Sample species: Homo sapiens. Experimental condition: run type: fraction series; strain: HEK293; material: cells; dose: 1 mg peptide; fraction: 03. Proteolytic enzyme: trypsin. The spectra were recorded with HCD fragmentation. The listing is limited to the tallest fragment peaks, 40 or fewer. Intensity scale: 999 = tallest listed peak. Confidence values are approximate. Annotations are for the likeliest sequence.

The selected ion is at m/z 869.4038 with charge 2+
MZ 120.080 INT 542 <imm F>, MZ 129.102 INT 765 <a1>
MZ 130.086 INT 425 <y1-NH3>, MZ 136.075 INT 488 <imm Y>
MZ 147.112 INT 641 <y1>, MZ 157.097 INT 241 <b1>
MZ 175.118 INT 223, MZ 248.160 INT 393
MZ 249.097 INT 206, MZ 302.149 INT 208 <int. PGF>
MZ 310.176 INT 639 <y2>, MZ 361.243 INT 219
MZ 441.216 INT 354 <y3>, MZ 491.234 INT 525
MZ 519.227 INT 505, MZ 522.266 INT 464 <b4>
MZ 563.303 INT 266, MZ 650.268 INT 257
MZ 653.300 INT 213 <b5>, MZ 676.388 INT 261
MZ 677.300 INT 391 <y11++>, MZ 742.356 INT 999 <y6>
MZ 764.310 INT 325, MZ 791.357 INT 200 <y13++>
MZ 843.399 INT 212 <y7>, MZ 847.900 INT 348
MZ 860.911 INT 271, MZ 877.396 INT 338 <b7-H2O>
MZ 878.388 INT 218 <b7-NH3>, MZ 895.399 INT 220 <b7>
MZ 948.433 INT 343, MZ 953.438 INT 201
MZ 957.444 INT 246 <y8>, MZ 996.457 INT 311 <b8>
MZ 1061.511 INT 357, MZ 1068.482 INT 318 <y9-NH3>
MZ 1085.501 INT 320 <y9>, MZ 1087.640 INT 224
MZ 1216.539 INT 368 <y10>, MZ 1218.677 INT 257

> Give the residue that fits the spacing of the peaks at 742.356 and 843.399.
The gap comes to 101.043. The residue that fits is threonine (T), residue mass 101.048.

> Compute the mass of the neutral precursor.
1736.793 Da, calculated as (m/z − 1.00728) × 2.

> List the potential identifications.
[Carbamyl]-LLDHMQNTPGFMYK
Estimated probability: 0.99
Other contenders: n/a

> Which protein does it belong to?
ATP-dependent RNA helicase DDX18 (DDX18, Q9NVP1), residues 312 to 325.

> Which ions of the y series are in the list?
y1, y2, y3, y6, y7, y8, y9, y10, y11 and y13.

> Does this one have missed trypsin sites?
No.